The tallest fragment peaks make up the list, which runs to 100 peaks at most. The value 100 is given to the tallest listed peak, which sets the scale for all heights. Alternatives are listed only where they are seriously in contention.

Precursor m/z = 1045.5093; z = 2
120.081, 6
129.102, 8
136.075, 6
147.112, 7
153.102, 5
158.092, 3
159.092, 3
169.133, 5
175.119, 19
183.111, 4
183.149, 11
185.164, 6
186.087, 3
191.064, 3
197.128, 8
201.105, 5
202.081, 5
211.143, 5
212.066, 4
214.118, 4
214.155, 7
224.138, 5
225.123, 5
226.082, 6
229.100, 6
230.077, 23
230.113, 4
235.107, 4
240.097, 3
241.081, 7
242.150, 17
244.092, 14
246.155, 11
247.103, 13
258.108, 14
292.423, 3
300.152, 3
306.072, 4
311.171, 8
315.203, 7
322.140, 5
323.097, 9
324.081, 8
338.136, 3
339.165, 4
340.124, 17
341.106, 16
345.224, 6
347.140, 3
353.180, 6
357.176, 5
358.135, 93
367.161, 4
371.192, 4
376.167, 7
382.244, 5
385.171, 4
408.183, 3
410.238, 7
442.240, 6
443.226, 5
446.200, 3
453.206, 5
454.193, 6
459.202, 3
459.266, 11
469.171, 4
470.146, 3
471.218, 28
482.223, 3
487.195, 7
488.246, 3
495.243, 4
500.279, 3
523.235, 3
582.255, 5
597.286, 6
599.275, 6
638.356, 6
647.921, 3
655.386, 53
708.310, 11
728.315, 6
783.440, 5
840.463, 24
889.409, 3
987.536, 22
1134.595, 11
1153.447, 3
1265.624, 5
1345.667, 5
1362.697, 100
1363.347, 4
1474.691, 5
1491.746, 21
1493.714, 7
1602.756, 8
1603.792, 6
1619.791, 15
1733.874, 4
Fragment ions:
m/z 175.119: y1 +R
m/z 246.155: y2 +A
m/z 345.224: y3 +V
m/z 459.266: y4 +N
m/z 655.386: y6 +PV
m/z 783.440: y7 +Q
m/z 840.463: y8 +G
m/z 987.536: y9 +F
m/z 1134.595: y10 +F
m/z 1362.697: y12 +PM
m/z 1491.746: y13 +E
m/z 1619.791: y14 +Q
m/z 230.077: b2 +ND
m/z 358.135: b3 +Q
m/z 471.218: b4 +L
m/z 599.275: b5 +Q
m/z 728.315: b6 +E
m/z 158.092: y1-NH3
m/z 442.240: y4-NH3
m/z 638.356: y6-NH3
m/z 1345.667: y12-NH3
m/z 1474.691: y13-NH3
m/z 1602.756: y14-NH3
m/z 212.066: b2-H2O
m/z 340.124: b3-H2O
m/z 341.106: b3-NH3
m/z 453.206: b4-H2O
m/z 454.193: b4-NH3
m/z 582.255: b5-NH3
m/z 202.081: a2
m/z 443.226: a4
m/z 169.133: internal PV-CO
m/z 186.087: internal GQ
m/z 197.128: internal PV
m/z 201.105: internal PM-CO
m/z 214.118: internal VN
m/z 214.155: internal QL-CO
m/z 229.100: internal PM
m/z 230.113: internal QE-CO
m/z 240.097: internal QE-H2O
m/z 242.150: internal QL
m/z 244.092: internal DQ
m/z 258.108: internal QE
m/z 311.171: internal PVN
m/z 353.180: internal LQE-H2O
m/z 357.176: internal DQL
m/z 371.192: internal LQE
m/z 376.167: internal PMF
m/z 410.238: internal PVNV
m/z 523.235: internal PMFF
m/z 120.081: Imm-F
Call: NDQLQEPMFFGQPVNVAR
Probability correct: 99%
Modifications: none | Theoretical neutral mass: 2089.0051 Da | Error: -0.5 ppm | Intensity explained: 74% | Bond coverage: 14 of 17 | Protein: ribonucleoside-diphosphate reductase (nrdB, B4EZ32) | Residues: 11-28 | Species: Proteus mirabilis | Measured neutral mass: 2089.004 Da | Stretches of unproven order: N1-D2, P7-M8, P13-V14

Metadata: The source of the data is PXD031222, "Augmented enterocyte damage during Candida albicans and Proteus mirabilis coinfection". The study covers Candida albicans and Proteus mirabilis HI4320. The sample: strain: HI4320; medium: KBM cell culture medium; treatment: none (unconditioned medium); time: 5 h. Cleavage enzyme: trypsin. Acquired on Q Exactive HF.